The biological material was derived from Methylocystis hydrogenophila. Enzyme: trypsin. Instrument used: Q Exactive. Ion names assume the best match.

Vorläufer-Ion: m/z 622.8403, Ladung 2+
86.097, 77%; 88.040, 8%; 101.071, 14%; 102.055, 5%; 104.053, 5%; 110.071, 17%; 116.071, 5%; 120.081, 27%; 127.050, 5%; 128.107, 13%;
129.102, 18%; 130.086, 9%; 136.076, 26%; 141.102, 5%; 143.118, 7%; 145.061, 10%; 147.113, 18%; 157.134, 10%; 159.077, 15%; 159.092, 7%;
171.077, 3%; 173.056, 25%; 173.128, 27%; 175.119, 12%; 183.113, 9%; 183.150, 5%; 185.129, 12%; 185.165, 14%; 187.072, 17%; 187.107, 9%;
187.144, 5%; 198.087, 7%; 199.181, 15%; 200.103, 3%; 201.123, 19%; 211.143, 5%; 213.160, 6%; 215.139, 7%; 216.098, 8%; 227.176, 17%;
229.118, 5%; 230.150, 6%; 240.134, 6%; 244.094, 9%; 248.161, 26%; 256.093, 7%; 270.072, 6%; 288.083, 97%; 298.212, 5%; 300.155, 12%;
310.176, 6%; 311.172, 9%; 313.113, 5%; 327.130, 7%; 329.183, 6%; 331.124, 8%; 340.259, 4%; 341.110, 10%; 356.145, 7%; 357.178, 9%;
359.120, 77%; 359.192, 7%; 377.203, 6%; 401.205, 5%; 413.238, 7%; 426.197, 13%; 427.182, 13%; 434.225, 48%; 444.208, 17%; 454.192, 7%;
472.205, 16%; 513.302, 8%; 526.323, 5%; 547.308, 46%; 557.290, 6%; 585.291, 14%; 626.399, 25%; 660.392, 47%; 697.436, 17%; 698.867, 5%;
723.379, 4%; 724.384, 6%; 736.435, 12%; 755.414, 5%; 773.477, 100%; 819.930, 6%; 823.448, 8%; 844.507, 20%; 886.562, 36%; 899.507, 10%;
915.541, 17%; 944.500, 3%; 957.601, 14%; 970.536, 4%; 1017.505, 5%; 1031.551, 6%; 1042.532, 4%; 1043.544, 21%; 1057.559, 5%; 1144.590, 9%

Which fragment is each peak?
86.10 imm L/I | 88.04 a1 | 102.06 imm E | 129.10 y1-H2O | 130.09 y1-NH3 | 145.06 a2 | 147.11 y1 | 157.13 int. AI-CO | 159.08 int. DA-CO | 173.06 b2 | 185.13 int. AI | 187.07 int. DA | 199.18 int. IL-CO | 227.18 int. IL | 230.15 y2-H2O | 244.09 int. GDA | 248.16 y2 | 270.07 b3-H2O | 288.08 b3 | 298.21 int. AIL | 300.16 int. DAI | 331.12 a4 | 340.26 int. ILL | 341.11 b4-H2O | 357.18 int. GDAI | 359.12 b4 | 359.19 y3-H2O | 377.20 y3 | 401.21 int. IGET | 413.24 int. DAIL | 434.23 y4 | 444.21 a5 | 454.19 b5-H2O | 472.21 b5 | 547.31 y5 | 557.29 a6 | 585.29 b6 | 660.39 y6 | 773.48 y7 | 886.56 y8 | 957.60 y9

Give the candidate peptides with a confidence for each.
DGDAILLIGETK (0.99)